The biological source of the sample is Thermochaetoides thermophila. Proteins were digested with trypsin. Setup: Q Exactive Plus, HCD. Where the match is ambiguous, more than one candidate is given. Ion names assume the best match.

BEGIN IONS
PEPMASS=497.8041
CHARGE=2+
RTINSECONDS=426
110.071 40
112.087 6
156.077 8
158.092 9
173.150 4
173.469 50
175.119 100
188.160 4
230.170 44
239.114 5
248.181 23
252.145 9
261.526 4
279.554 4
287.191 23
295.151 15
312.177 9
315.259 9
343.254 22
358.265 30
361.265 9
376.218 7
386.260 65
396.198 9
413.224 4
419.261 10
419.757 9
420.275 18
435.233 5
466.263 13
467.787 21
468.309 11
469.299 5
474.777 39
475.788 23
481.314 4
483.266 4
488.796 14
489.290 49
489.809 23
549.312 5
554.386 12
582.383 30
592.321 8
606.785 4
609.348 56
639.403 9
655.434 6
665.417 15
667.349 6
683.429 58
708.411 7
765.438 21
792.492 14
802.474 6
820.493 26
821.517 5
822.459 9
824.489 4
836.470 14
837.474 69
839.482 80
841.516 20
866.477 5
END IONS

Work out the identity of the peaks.
175.119 [y1 +R], 312.177 [y2 +H], 413.224 [y3 +T], 609.348 [y5 +PV], 708.411 [y6 +V], 287.191 [b1 +(+229.16)-G], 386.260 [b2 +V], 582.383 [b4 +PV], 683.429 [b5 +T], 820.493 [b6 +H], 158.092 [y1-NH3], 295.151 [y2-NH3], 396.198 [y3-NH3], 592.321 [y5-NH3], 665.417 [b5-H2O], 802.474 [b6-H2O], 358.265 [a2], 554.386 [a4], 655.434 [a5], 792.492 [a6], 488.796 [p-H2O++], 489.290 [p-NH3++], 239.114 [int TH], 435.233 [int PVTH], 110.071 [Imm-H], 112.087 [Imm-R-NH3], 230.170 [tag ion]

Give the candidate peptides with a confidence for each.
(+229.16)-GVPVTHR - 0.95